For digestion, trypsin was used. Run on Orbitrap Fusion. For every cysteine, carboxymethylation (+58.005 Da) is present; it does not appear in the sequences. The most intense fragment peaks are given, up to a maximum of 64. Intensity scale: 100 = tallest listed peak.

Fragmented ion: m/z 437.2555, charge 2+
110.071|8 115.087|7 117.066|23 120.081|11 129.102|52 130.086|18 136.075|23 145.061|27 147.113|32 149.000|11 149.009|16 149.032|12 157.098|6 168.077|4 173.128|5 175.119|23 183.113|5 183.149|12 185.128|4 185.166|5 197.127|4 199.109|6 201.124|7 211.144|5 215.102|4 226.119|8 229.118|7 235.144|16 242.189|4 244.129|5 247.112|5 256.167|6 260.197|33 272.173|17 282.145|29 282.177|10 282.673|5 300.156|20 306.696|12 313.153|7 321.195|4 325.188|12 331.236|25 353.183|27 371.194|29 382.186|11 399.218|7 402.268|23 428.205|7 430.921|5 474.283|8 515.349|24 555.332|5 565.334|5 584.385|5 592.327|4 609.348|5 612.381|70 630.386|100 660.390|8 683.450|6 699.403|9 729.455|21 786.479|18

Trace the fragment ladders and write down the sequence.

The 2+ precursor ion, m/z 437.2555, has neutral mass 872.496 Da.

y ions in order from the C-terminus, measured from water plus a proton (19.018):
y1 147.113: +128.095 = K
y2 260.197: +113.084 = L/I
y3 331.236: +71.039 = A
y4 402.268: +71.032 = A
y5 515.349: +113.081 = L/I
y6 630.386: +115.037 = perhaps D
y7 729.455: +99.069 = V
y8 786.479: +57.024 = G
The whole peptide (MH+) lies 87.02 above the last y ion, matching S

With a proton (1.007) as the starting point, the b ladder from the N-terminus reads:
b2 145.061: +144.054 = possibly G + S
b3 244.129: +99.068 = V

The steps fix SGV[115.037]LAALK, where a mass stands for residues that they leave open. Read L as L or I.

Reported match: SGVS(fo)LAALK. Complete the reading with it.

115.037: S(fo), 115.027 by calculation
The whole peptide comes to 872.497 Da, against 872.496 measured.

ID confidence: high, 90%
Annotation: 117.066 (a2+) | 129.102 (y1-H2O+) | 130.086 (y1-NH3+) | 145.061 (b2+) | 147.113 (y1+) | 157.098 (internal-GV) | 185.128 (internal-LA) | 201.124 (internal-S(fo)L-CO) | 215.102 (internal-VS(fo)) | 226.119 (b3-H2O+) | 229.118 (internal-S(fo)L) | 242.189 (y2-H2O+) | 244.129 (b3+) | 256.167 (internal-LAA) | 260.197 (y2+) | 282.145 (internal-S(fo)LA-H2O) | 300.156 (internal-S(fo)LA) | 331.236 (y3+) | 371.194 (internal-S(fo)LAA) | 402.268 (y4+) | 515.349 (y5+) | 612.381 (y6-H2O+) | 630.386 (y6+) | 729.455 (y7+) | 786.479 (y8+)